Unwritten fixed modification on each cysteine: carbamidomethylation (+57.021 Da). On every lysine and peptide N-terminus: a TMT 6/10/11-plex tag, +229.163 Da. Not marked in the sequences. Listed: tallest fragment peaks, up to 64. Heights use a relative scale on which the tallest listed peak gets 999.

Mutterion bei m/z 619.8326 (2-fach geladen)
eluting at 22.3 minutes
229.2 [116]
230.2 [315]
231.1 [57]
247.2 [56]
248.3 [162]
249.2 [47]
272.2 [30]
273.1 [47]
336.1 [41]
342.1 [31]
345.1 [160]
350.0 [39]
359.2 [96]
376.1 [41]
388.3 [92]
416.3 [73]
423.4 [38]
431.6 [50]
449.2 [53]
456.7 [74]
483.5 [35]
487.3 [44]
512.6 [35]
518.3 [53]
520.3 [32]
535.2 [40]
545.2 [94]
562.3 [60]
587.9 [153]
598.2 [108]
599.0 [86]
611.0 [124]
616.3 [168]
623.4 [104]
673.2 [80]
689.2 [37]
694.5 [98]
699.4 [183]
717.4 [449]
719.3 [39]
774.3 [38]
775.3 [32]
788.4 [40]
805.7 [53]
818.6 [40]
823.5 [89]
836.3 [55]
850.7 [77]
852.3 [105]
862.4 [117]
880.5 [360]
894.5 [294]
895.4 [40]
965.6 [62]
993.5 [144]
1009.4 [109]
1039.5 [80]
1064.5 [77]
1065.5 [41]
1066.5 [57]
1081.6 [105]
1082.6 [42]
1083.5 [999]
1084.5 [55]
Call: DAEATYLAR
Match confidence: confident, 99%
Mods: only the fixed ones
Formula: C51[13C]4H88N13[15N]O18
Calculated monoisotopic mass: 1237.6506 Da
Intensity explained: 44%
Backbone bonds with an ion: 8 of 8
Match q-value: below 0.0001
Source protein: Keratin, type I cytoskeletal 19 (Krt19, P19001)
Protein's organism: Mus musculus
Precursor neutral mass: 1237.651 Da
Residues the ladder does not order: none
Fragment assignments: 229.2 y2-NH3, 342.1 y3-NH3, 345.1 b1, 359.2 y3, 388.3 a2, 416.3 b2, 545.2 b3, 611.0 precursor-H2O^2, 616.3 b4, 623.4 y5, 694.5 y6, 699.4 b5-H2O, 717.4 b5, 823.5 y7, 862.4 b6-H2O, 880.5 b6, 894.5 y8, 895.4 y8 M+1, 993.5 b7, 1064.5 b8, 1065.5 b8 M+1

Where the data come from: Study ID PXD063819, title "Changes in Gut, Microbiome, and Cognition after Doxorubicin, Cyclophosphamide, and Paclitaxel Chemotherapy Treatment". The biological material was derived from Mus musculus. Mice were treated with chemotherapy (doxorubicin, cyclophosphamide and paclitaxel) to relate intestinal inflammation, gut microbiome changes and cognitive changes. Proteins were quantified in one TMT multiplex combining treated and control samples, split into basic-pH super-fractions. The digest was prepared with trypsin. Acquisition was done on Orbitrap Eclipse. Expect fragment mass errors of up to 0.5 m/z.